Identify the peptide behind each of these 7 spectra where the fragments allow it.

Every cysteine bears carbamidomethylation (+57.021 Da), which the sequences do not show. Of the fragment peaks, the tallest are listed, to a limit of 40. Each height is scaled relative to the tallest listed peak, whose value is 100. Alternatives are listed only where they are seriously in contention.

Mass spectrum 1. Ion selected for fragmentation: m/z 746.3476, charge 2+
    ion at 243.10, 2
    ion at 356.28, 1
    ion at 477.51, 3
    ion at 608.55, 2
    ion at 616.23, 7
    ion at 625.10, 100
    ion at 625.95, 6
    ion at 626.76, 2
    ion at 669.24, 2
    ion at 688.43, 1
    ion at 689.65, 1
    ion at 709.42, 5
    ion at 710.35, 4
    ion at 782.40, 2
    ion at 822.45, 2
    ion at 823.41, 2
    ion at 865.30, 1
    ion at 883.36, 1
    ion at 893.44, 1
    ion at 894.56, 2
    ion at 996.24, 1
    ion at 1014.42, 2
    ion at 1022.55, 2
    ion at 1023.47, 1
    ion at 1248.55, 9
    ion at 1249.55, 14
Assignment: IEPEEALTMTN[Deamidated]DK [95%]
Intensity explained: 76%
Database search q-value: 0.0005
Protein match: Uncharacterized protein YabN (yabN, P37556)
Observed mass: 1490.681 Da
Peaks accounted for:
823.41	y7
894.56	y8
1249.55	y11
625.10	y11^2+
243.10	b2
669.24	b6
782.40	b7
883.36	b8
1014.42	b9
616.23	y11-H2O^2+

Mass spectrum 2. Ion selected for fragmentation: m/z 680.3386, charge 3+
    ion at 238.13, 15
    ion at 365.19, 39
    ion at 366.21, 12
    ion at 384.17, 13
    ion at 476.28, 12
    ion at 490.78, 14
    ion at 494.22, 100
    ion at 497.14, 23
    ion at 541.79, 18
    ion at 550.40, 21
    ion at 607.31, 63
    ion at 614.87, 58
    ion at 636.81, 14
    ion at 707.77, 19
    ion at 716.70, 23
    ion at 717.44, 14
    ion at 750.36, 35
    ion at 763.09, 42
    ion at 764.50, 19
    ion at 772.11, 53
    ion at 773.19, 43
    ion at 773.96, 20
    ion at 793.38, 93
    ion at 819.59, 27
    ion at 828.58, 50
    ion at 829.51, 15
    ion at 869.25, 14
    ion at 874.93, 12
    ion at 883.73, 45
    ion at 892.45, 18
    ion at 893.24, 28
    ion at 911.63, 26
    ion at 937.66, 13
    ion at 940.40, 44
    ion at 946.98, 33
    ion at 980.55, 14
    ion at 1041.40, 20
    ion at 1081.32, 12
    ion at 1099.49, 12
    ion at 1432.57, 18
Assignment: [Acetyl]-VNQIGTLTETFDAIEM[Oxidation]AK [80%]
Observed mass: 2037.994 Da
Peaks accounted for:
365.19	y3
494.22	y4
607.31	y5
793.38	y7
940.40	y8
1041.40	y9
772.11	y14^2+
828.58	y15^2+
892.45	y16^2+
384.17	b3
497.14	b4
1099.49	b10
550.40	b10^2+
1432.57	b13
716.70	b13^2+
911.63	b16^2+
946.98	b17^2+
476.28	y4-H2O
763.09	y14-H2O^2+
819.59	y15-H2O^2+
238.13	b2-H2O
750.36	b7-H2O
980.55	b9-H2O
490.78	b9-H2O^2+
614.87	b11-H2O^2+
707.77	b13-H2O^2+
764.50	b14-H2O^2+

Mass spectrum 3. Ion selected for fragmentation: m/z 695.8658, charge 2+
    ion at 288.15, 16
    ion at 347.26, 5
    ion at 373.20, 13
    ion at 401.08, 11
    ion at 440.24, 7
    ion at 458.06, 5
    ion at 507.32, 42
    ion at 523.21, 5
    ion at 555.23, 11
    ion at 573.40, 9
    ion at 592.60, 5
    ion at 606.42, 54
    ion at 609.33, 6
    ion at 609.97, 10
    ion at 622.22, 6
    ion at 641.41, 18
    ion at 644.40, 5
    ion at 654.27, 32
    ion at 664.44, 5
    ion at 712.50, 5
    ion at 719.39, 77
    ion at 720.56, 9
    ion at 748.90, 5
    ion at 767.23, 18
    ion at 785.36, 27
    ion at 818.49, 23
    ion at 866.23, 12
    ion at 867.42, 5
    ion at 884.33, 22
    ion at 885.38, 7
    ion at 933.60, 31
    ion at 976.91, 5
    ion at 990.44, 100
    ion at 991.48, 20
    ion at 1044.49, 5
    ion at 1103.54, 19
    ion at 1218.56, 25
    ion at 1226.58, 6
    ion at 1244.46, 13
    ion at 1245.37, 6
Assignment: TAN[Deamidated]IGDVIVCTVK [98%]
Intensity explained: 91%
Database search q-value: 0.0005
Protein match: Large ribosomal subunit protein uL14 (rplN, P12875)
Observed mass: 1389.717 Da
Peaks accounted for:
347.26	y3
507.32	y4
606.42	y5
719.39	y6
818.49	y7
933.60	y8
990.44	y9
1103.54	y10
1218.56	y11
609.97	y11^2+
288.15	b3
401.08	b4
458.06	b5
573.40	b6
785.36	b8
884.33	b9
1044.49	b10
1244.46	b12
440.24	b5-H2O
555.23	b6-H2O
654.27	b7-H2O
767.23	b8-H2O
866.23	b9-H2O
1226.58	b12-H2O
373.20	a4
644.40	a7
720.56	y6 iso1
885.38	b9 iso1
991.48	y9 iso1
1245.37	b12 iso1

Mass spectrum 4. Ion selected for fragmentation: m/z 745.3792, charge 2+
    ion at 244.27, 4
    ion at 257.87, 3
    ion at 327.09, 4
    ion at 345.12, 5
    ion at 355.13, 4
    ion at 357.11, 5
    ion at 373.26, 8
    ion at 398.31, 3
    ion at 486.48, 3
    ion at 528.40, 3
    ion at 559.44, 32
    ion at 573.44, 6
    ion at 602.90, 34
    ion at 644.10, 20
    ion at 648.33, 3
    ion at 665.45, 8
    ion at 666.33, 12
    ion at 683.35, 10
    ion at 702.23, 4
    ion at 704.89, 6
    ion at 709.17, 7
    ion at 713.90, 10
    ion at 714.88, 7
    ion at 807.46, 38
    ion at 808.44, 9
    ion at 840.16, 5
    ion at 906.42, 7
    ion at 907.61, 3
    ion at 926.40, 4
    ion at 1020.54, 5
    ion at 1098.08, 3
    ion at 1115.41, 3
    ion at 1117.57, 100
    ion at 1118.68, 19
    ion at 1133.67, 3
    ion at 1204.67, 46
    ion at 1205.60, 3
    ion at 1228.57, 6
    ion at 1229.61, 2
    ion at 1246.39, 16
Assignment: N[Deamidated]GISPNVSFSELPK [95%]
Intensity explained: 82%
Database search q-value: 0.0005
Protein match: Uncharacterized protein YtfP (ytfP, Q795R8)
Observed mass: 1488.744 Da
Peaks accounted for:
244.27	y2
357.11	y3
486.48	y4
573.44	y5
807.46	y7
906.42	y8
1020.54	y9
1117.57	y10
559.44	y10^2+
1204.67	y11
602.90	y11^2+
373.26	b4
683.35	b7
1133.67	b11
1246.39	b12
355.13	b4-H2O
665.45	b7-H2O
666.33	b7-NH3
1115.41	b11-H2O
1228.57	b12-H2O
345.12	a4
808.44	y7 iso1
907.61	y8 iso1
1118.68	y10 iso1
1205.60	y11 iso1

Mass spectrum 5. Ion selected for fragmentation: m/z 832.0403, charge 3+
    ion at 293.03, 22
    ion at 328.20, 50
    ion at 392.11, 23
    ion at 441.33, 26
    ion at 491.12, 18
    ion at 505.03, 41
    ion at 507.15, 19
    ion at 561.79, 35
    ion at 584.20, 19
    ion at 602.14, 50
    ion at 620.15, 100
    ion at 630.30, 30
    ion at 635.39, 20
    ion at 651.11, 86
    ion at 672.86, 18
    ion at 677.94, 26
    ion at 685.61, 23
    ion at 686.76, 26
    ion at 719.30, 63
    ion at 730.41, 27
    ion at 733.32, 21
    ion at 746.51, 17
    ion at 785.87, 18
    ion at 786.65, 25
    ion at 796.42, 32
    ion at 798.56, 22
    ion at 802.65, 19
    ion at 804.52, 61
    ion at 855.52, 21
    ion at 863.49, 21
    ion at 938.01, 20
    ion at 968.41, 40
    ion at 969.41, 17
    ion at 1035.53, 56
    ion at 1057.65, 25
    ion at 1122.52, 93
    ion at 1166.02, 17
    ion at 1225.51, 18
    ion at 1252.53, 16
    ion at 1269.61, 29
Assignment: ATEHITMAIEQFSN[Deamidated]GNEEQSEK [85%]
Intensity explained: 46%
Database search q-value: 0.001
Protein match: Methyl-accepting chemotaxis protein McpB (mcpB, P39215)
Observed mass: 2493.099 Da
Peaks accounted for:
491.12	y4
620.15	y5
863.49	y7
1035.53	y9
1122.52	y10
561.79	y10^2+
1269.61	y11
855.52	b8
968.41	b9
1225.51	b11
686.76	b12^2+
730.41	b13^2+
938.01	b17^2+
1252.53	y11-NH3
677.94	b12-H2O^2+
1057.65	b19-H2O^2+
635.39	y11^2+ or b6-H2O
969.41	b9 iso1

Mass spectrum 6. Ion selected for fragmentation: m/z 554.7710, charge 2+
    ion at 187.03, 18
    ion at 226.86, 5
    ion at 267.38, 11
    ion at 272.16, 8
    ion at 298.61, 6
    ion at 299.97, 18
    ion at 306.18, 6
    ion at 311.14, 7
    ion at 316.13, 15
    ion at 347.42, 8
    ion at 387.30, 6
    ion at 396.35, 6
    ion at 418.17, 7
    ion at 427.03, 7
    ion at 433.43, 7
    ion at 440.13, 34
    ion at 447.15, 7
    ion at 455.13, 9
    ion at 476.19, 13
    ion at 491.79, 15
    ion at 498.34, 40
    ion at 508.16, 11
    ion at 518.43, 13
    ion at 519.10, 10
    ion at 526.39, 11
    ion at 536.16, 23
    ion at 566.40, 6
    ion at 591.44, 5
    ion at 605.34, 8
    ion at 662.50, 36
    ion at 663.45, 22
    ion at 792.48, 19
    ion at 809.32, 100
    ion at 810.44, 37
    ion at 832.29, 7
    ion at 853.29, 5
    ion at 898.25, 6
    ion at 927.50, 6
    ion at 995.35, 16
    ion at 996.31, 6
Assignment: LWM[Oxidation]AEN[Deamidated]TVK [95%]
Intensity explained: 53%
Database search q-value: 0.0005
Protein match: Putative TrmH family tRNA/rRNA methyltransferase YacO (yacO, Q06753)
Observed mass: 1107.527 Da
Peaks accounted for:
347.42	y3
591.44	y5
662.50	y6
809.32	y7
995.35	y8
498.34	y8^2+
299.97	b2
447.15	b3
518.43	b4
792.48	y7-NH3
396.35	y7-H2O^2+
272.16	a2
810.44	y7 iso1
996.31	y8 iso1

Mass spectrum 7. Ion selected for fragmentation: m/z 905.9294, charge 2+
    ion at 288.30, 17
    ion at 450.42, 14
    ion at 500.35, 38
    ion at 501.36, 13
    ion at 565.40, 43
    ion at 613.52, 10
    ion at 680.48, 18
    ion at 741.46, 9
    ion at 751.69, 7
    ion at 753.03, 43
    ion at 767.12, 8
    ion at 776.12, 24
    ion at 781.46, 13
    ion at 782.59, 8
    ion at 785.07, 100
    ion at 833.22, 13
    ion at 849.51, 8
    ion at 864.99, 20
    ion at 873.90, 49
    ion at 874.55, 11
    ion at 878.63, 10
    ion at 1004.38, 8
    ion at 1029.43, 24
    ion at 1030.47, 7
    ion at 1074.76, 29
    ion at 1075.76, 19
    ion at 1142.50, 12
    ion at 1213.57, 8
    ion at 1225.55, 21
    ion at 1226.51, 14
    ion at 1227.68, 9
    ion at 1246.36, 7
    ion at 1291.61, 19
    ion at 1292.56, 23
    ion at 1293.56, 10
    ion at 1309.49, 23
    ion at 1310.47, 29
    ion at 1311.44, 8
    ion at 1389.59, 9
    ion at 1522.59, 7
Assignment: IEPEEALTM[Oxidation]TN[Deamidated]DKFR [99%]
Intensity explained: 35%
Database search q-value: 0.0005
Protein match: Uncharacterized protein YabN (yabN, P37556)
Observed mass: 1809.844 Da
Peaks accounted for:
450.42	y3
565.40	y4
680.48	y5
781.46	y6
1029.43	y8
1142.50	y9
1213.57	y10
785.07	y13^2+
849.51	y14^2+
1246.36	b11
776.12	y13-H2O^2+

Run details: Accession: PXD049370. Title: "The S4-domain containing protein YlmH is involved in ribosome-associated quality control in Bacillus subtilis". The sample was obtained from Bacillus subtilis subsp. subtilis str. 168. The study looks for new ribosome rescue factors in Bacillus subtilis and identifies YlmH as a ribosome-associated quality control factor. Proteomics of anti-FLAG pull-downs (YlmH-FLAG, other tagged proteins and an untagged control) confirmed that YlmH co-purifies with 50S ribosomal subunit proteins. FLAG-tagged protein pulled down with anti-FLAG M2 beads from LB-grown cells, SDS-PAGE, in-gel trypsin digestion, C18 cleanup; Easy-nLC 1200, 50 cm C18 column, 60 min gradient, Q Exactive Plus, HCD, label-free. The proteins were cleaved with trypsin. The mass spectrometer was Q Exactive Plus. Low-resolution MS/MS; allow 0.5 m/z on fragment masses.